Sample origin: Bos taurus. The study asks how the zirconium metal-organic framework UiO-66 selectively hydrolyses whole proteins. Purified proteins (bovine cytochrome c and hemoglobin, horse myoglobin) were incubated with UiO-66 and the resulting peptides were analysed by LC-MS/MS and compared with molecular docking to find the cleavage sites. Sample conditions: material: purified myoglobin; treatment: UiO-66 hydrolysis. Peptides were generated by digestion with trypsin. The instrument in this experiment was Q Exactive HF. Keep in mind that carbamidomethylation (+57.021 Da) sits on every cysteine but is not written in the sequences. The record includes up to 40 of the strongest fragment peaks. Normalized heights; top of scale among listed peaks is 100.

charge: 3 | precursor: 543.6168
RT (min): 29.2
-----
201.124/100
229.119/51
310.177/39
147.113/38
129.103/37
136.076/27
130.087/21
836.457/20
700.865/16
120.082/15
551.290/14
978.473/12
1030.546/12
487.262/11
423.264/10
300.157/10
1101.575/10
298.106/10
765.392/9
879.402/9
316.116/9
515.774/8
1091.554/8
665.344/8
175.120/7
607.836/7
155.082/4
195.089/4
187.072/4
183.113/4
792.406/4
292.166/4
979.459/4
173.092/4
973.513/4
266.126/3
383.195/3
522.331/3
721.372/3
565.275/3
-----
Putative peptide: no peptide assigned
Measured neutral mass: 1627.829 Da